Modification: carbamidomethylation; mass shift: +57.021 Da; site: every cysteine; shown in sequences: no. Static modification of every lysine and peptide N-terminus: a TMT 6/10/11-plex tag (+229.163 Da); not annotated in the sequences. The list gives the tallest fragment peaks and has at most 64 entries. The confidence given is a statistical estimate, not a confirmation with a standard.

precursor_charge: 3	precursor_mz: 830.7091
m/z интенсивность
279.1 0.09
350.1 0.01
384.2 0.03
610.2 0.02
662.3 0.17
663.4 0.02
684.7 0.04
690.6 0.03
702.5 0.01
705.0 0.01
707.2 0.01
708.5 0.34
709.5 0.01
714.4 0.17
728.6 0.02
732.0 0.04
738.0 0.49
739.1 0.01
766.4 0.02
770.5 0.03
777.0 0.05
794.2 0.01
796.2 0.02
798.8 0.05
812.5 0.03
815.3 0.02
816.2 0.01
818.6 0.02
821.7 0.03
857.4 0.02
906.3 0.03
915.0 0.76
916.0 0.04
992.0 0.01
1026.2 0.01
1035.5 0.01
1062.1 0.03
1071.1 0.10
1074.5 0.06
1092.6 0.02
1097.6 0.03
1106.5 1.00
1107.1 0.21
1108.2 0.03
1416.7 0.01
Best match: YCRPESQEHPEADPGSAAPY 0.90
Formula: C104[13C]4H157N28[15N]O37S; Cleavages seen: 5 of 19; Protein: Signal transducer and activator of transcription 3 (Stat3, P52631); Position in protein: 686-705; Observed mass: 2489.105 Da; Peptide ends: one end was not made by the enzyme; Stretches of unproven order: Y1-H9, P10-E11, A12-D13, P14-A17, P19-Y20
Explained peaks: 279.1 (y2); 662.3 (y7); 1074.5 (y11); 1416.7 (b9); 821.7 (b11++); 915.0 (b13++); 1071.1 (b17++); 714.4 (b17+++); 1106.5 (b18++); 738.0 (b18+++); 1062.1 (b17-H2O++); 1097.6 (b18-H2O++); 708.5 (b9++ or b17-H2O+++); 663.4 (y7 iso1)

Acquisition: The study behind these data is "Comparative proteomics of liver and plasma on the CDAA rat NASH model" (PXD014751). The sample was taken from Rattus norvegicus. Conditions of this sample: strain: Han Wistar (RjHan:WI); time: 12 weeks on diet; diet: CDAA and CSAA animals mixed in one TMT plex. Cleavage enzyme: trypsin. Mass spectrometer: Orbitrap Fusion Lumos. Fragmentation method: CID. Low-resolution MS/MS; allow 0.5 m/z on fragment masses.